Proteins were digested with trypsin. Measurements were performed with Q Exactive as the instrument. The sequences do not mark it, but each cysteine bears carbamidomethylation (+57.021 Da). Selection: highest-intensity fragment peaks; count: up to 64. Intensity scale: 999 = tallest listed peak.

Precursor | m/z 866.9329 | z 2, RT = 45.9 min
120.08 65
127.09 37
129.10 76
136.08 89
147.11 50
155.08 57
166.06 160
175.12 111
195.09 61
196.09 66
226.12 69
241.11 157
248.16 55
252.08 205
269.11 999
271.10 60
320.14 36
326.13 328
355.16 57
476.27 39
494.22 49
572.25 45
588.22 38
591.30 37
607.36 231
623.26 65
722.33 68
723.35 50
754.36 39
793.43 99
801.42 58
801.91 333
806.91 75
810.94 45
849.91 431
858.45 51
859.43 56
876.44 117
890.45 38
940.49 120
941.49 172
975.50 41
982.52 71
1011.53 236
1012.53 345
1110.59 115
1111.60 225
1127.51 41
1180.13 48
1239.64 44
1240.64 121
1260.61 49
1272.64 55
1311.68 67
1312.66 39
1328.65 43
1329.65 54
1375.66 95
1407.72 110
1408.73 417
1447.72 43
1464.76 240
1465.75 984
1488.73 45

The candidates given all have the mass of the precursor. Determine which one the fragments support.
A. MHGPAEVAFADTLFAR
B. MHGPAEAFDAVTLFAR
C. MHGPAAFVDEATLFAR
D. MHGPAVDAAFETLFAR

(A)
Matched b and y fragment ions: 15 for A, 11 for B, 9 for C and 9 for D.

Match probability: 0.99
Annotation: y_1 = 175.12; y_5 = 607.36; y_7 = 793.43; y_8 = 940.49; y_9 = 1011.53; y_10 = 1110.59; y_11 = 1239.64; y_13 = 1407.72; y_14 = 1464.76; y_15^2 = 801.42; b_2 = 269.11; b_3 = 326.13; b_5 = 494.22; b_6 = 623.26; b_7 = 722.33; y_14-NH3 = 1447.72; a_2 = 241.11; int GPA = 226.12; int GPAE = 355.16; immonium F = 120.08